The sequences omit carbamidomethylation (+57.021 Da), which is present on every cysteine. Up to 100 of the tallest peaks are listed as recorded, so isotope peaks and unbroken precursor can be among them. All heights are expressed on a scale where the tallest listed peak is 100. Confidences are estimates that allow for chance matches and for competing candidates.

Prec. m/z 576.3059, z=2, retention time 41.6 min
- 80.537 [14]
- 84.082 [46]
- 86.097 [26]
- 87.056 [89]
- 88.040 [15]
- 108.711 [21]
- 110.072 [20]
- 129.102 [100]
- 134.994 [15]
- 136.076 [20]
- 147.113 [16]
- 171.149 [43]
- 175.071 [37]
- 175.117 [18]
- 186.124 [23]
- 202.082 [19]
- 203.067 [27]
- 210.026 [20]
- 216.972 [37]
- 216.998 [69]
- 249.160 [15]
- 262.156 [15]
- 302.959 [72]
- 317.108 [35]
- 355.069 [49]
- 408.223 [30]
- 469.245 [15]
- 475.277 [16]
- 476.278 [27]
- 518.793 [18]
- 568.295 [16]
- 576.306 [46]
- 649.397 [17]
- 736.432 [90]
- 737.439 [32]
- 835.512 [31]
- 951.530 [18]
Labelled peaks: 147.11 (y1); 408.22 (y3); 649.40 (y5); 736.43 (y6); 835.51 (y7); 475.28 (y8^2); 518.79 (y9^2); 203.07 (b2); 317.11 (b3); 129.10 (y1-H2O); 88.04 (a1); 175.07 (a2); 576.31 (precursor^2); 84.08 (imm. K-NH3); 86.10 (imm. L/I); 87.06 (imm. N); 737.44 (y6 isotope)
Candidate sequences:
#1 DSNVSLKFNK: 0.99
Modified residues: none | Calculated monoisotopic mass: 1150.5982 Da | Precursor mass error: -0.9 ppm | Share of listed intensity explained: 55% | Cleavages seen: 7 of 9 | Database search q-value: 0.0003 | From protein: Histone acetyltransferase KAT6A (KAT6A, Q92794) | Taxon: Homo sapiens | Measured neutral mass: 1150.597 Da | Order taken from the database: L6-K7, F8-N9

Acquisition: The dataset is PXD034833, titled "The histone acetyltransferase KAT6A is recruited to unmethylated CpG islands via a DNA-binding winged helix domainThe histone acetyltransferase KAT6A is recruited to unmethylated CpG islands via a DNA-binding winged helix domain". Sample from Homo sapiens. For digestion, trypsin was used. Data were collected with HCD fragmentation on Q Exactive HF.